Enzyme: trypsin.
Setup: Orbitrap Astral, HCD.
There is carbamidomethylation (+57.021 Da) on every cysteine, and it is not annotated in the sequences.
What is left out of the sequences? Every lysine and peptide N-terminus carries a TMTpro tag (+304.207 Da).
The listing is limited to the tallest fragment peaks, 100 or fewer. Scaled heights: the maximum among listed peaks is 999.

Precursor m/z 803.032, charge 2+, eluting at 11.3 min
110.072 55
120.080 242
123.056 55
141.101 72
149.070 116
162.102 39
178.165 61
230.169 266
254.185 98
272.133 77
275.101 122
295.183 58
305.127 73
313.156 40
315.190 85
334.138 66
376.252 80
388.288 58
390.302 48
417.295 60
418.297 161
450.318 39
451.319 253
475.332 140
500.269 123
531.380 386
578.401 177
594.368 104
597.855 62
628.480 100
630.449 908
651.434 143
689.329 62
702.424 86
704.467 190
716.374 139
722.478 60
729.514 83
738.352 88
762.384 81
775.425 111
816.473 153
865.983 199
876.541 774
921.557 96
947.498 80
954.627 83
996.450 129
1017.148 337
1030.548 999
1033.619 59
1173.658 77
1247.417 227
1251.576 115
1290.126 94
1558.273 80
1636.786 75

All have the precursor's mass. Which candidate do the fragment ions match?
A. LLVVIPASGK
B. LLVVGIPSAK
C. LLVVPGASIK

Candidate C: LLVVPGASIK.

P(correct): 99%
Interpreted peaks: b3 630.449, y6 876.541, b2 531.380, y1 451.319, b1 418.297, y3 651.434, b4 729.514, b7 954.627, a1 390.302